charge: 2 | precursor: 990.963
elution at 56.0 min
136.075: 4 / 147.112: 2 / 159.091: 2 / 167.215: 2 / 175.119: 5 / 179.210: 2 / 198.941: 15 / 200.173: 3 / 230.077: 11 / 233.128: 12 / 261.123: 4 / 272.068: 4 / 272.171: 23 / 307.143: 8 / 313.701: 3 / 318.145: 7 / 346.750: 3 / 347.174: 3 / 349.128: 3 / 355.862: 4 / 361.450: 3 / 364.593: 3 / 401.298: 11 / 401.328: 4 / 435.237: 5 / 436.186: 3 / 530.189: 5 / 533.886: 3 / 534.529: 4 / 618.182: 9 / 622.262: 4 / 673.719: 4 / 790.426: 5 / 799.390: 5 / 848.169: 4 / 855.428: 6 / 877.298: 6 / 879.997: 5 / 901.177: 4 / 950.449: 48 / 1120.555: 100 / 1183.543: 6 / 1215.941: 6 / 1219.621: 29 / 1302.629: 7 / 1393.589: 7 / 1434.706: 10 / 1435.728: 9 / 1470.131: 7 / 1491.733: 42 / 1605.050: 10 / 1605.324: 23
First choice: DNPYGSQVGIC[Carbamidomethyl]GGQLYPR
Confidence in the match: 99%
Chemical formula: C85H129N25O28S
Theoretical neutral mass: 1979.9160 Da
Share of listed intensity explained: 60%
Cleavages seen: 10 of 17
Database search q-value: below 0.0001
Protein match: Laminin subunit alpha-1 (A0A5K4FDV5)
Protein's organism: Schistosoma mansoni
Observed mass: 1979.911 Da
Order not fixed by the main ion series: D1-N2, P3-Y4, S6-Q7, G9-I10, G12-L15
Identified fragments:
136.075	Imm-Y
175.119	y1
230.077	b2
233.128	internal PY-CO
261.123	internal PY
272.171	y2
318.145	internal PYG
435.237	y3
530.189	b5-NH3
790.426	y7
950.449	y8
1120.555	y10
1219.621	y11
1434.706	y13
1491.733	y14

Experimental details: Biological source: Schistosoma mansoni. Sample conditions: material: esophageal fragment of adult worm; time: adult, 45 days after mouse infection. Cleavage enzyme: trypsin. Analysis was carried out on Q Exactive HF.